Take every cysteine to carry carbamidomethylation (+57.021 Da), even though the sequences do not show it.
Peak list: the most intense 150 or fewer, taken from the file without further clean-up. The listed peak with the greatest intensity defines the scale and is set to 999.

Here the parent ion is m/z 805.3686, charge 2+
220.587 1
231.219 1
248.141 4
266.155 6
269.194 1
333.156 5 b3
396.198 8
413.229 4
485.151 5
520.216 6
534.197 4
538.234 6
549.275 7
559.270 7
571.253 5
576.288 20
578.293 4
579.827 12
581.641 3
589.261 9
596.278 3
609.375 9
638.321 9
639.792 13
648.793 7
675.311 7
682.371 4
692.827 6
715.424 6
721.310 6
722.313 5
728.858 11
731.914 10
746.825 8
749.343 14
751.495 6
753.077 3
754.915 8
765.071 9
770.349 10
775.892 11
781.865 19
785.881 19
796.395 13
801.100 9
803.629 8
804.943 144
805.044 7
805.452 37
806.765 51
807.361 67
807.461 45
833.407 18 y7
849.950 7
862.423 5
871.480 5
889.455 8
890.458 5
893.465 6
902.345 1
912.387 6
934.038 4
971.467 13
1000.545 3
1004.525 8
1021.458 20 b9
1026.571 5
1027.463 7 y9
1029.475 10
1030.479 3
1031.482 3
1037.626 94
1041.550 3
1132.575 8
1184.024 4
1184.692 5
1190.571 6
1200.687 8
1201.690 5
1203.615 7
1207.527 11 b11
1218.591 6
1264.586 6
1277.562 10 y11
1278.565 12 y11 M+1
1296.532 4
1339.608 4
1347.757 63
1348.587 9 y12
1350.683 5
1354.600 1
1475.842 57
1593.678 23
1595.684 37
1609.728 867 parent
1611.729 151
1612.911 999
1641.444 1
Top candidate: NFASYGHLMGEMPR
Estimated probability: 60%
Neutral mass: 1608.723 Da

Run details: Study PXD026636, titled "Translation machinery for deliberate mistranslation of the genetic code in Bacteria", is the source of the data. Taxon: Escherichia coli. Sample details: material: affinity-purified GFP-mCherry reporter protein; extract: trypsin and chymotrypsin digest. Digestion was done with trypsin. Tandem mass spectra were obtained on timsTOF Pro.